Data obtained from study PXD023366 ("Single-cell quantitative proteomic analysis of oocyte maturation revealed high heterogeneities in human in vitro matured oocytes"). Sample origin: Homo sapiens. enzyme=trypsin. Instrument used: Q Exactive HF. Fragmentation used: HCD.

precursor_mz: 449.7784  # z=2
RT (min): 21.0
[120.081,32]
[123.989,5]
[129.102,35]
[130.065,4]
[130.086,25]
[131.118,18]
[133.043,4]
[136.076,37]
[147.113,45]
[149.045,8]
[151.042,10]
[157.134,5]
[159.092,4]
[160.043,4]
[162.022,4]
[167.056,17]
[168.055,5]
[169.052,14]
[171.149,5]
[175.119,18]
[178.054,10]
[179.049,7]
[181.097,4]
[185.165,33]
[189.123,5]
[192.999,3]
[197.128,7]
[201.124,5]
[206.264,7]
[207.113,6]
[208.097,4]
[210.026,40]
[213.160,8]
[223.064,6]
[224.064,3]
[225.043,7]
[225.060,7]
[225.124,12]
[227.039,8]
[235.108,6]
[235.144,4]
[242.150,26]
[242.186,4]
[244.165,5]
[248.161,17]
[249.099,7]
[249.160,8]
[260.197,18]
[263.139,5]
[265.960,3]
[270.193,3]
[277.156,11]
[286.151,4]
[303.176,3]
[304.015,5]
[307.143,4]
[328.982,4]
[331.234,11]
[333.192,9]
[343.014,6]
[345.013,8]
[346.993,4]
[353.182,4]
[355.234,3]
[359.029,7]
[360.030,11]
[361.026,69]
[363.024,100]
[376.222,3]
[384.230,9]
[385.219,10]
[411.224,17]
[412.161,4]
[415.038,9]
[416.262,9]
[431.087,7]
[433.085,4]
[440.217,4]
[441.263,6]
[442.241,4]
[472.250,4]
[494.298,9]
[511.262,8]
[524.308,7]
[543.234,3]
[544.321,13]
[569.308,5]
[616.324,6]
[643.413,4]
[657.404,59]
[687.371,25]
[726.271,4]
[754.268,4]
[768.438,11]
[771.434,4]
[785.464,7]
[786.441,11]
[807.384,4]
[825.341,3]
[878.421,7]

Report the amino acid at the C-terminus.
R, arginine.

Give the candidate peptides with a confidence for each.
- LQLQLQR (strong, 95%)

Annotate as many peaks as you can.
175.12	y1
303.18	y2
416.26	y3
544.32	y4
657.40	y5
785.46	y6
242.15	b2
355.23	b3
286.15	y2-NH3
768.44	y6-NH3
225.12	b2-NH3
441.26	precursor-NH3²⁺

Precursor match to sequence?
The calculated value is m/z 449.7771, and the resulting error is +2.9 ppm.